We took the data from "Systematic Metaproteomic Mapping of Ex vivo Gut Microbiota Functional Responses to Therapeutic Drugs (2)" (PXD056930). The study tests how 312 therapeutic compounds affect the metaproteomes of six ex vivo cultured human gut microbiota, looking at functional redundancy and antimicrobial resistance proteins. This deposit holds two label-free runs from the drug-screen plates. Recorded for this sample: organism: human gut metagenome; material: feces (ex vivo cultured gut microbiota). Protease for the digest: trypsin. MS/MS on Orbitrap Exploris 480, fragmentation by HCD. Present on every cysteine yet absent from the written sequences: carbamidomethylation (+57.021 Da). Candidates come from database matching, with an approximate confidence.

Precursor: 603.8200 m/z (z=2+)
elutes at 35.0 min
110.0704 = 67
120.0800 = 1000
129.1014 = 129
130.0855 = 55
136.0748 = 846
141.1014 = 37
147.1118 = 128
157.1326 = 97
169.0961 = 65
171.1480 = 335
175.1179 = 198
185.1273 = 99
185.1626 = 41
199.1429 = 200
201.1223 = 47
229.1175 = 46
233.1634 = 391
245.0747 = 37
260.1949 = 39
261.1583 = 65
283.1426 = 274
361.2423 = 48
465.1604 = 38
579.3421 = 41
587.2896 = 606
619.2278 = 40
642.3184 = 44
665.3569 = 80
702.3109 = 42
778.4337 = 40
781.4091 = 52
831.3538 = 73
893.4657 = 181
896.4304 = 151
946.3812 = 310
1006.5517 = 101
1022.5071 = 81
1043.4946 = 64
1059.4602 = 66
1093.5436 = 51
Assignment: LAEDIYVLDR
Probability: 95%
Chemical formula: C54H87N13O18
Mass error: -3.1 ppm
Matched intensity: 27%
Cleavages seen: 6 of 9
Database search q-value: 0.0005
Neutral mass: 1205.625 Da
Specificity: one end was not made by the enzyme
Order taken from the database: Y6-D9
Ion assignments: [(175.1179, "y1"), (665.3569, "y5"), (778.4337, "y6"), (893.4657, "y7"), (1022.5071, "y8"), (1093.5436, "y9"), (185.1273, "b2"), (157.1326, "a2"), (136.0748, "imm Y")]